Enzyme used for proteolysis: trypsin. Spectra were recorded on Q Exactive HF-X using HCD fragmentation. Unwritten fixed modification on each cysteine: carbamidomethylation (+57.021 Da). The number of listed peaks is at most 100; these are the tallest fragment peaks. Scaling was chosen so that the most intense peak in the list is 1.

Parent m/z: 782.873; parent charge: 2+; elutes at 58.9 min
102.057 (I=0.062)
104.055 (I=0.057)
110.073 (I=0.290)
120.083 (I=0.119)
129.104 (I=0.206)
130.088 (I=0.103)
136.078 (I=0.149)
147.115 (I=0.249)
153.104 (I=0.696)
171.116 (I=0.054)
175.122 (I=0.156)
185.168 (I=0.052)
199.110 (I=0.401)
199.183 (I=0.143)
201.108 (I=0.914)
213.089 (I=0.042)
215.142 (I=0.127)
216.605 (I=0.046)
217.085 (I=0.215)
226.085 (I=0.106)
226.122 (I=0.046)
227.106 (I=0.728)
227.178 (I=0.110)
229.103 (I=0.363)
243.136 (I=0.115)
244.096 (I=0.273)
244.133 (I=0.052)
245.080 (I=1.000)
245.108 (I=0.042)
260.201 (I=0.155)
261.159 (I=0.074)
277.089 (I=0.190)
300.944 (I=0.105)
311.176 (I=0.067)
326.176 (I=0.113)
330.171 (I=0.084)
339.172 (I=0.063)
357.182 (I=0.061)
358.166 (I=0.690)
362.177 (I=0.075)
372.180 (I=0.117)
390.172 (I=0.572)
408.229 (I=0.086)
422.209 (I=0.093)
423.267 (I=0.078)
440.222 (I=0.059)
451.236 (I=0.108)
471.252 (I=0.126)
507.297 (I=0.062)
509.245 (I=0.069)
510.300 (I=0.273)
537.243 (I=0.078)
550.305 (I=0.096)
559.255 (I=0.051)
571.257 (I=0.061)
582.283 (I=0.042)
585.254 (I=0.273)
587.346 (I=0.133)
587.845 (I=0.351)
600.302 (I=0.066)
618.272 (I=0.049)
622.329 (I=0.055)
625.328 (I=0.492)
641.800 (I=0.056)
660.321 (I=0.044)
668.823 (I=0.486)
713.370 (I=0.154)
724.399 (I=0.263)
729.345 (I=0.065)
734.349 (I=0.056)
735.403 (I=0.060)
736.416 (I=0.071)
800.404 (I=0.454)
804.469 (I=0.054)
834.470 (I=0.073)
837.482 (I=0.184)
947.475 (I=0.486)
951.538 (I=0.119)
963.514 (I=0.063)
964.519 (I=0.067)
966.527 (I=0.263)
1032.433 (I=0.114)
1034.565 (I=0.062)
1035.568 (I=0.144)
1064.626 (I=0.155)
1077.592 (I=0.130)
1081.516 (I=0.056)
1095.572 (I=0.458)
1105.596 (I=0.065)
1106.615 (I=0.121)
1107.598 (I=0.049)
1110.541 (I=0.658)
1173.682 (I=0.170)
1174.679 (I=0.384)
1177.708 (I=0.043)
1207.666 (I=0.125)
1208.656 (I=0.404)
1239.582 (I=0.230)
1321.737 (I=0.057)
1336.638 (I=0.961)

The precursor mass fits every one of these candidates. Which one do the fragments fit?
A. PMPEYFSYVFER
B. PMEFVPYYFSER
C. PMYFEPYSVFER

A, PMPEYFSYVFER. Tally of matched b and y ions: 11 for A, 4 for B and 7 for C.

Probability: 99%
Annotation: {"175.122": "y(1)", "451.236": "y(3)", "550.305": "y(4)", "713.370": "y(5)", "800.404": "y(6)", "947.475": "y(7)", "1110.541": "y(8)", "1239.582": "y(9)", "1336.638": "y(10)", "668.823": "y(10)²⁺", "734.349": "y(11)²⁺", "229.103": "b(2)", "618.272": "b(5)", "201.108": "a(2)", "390.172": "internal PEY", "537.243": "internal PEYF", "102.057": "imm E", "104.055": "imm M", "120.083": "imm F", "136.078": "imm Y"}